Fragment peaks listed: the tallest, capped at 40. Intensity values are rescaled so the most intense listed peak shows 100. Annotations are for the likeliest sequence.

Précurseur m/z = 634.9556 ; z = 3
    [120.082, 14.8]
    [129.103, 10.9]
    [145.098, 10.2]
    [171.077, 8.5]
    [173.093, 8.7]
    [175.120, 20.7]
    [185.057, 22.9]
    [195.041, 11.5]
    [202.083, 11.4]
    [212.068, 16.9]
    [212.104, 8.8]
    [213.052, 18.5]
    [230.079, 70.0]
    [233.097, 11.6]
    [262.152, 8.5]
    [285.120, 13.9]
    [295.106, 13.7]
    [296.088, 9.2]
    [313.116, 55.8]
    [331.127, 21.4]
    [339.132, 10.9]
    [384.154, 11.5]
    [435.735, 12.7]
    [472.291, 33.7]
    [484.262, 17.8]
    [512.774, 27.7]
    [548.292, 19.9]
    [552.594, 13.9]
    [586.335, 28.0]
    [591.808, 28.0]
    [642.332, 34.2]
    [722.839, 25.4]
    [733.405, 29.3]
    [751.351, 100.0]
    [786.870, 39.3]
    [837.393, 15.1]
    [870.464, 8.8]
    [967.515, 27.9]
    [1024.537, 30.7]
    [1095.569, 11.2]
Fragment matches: 175.120 is y1 +R, 262.152 is y2 +S, 472.291 is y4 +PL, 586.335 is y5 +N, 733.405 is y6 +F, 870.464 is y7 +H, 435.735 is y7²⁺, 967.515 is y8 +P, 484.262 is y8²⁺, 1024.537 is y9 +G, 512.774 is y9²⁺, 1095.569 is y10 +A, 548.292 is y10²⁺, 591.808 is y11²⁺ +S, 642.332 is y12²⁺ +T, 230.079 is b2 +DN, 331.127 is b3 +T, 212.068 is b2-H2O, 213.052 is b2-NH3, 313.116 is b3-H2O, 384.154 is b4-H2O, 202.083 is a2, 145.098 is internal-TA-CO, 173.093 is internal-TA, 212.104 is internal-NP, 120.082 is imm F
Call: DNTAGC[+57.0215]TSAGPHFNPLSR picked at isotope +1 - very likely
Modified residues: carbamidomethylation on C6 | Elemental formula: C78H120N26O28S | Monoisotopic mass: 1900.8486 Da | Backbone bonds with an ion: 13 of 17 | Taxon: Homo sapiens | Precursor neutral mass: 1901.845 Da (M+1 peak)

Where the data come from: Sample source (organism): Homo sapiens. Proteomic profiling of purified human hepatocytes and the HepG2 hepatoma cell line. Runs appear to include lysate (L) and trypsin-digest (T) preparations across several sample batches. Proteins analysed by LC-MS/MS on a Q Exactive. The sample: method: Q Exactive, LC-MS/MS. Spectra were acquired by HCD fragmentation.